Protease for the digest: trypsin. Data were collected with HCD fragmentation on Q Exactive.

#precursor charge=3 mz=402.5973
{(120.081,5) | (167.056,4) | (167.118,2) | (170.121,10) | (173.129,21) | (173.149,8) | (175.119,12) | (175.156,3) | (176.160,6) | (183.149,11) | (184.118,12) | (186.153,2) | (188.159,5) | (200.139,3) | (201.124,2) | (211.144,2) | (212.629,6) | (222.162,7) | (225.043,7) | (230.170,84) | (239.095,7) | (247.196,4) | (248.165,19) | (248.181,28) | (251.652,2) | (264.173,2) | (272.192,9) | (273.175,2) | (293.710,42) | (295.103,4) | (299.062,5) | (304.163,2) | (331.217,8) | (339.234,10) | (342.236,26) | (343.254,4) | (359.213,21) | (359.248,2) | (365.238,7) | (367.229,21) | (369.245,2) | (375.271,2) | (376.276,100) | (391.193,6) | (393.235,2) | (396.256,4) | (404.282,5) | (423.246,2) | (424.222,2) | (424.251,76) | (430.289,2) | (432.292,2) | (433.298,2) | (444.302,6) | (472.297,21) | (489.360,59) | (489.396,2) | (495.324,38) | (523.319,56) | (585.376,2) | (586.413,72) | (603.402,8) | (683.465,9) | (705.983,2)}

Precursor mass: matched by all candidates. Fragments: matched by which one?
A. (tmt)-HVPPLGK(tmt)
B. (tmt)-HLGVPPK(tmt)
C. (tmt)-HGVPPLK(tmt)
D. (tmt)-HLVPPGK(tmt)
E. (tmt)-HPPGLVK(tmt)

The peptide is (tmt)-HGVPPLK(tmt) (C).

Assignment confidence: 99%
Peak labels:
376.276  y1+
489.360  y2+
586.413  y3+
293.710  y3++
683.465  y4+
342.236  y4++
367.229  b1+
184.118  b1++
424.251  b2+
212.629  b2++
523.319  b3+
359.213  b5++
359.248  y1-NH3+
339.234  a1+
396.256  a2+
495.324  a3+
183.149  internal PL-CO
211.144  internal PL
230.170  whole tag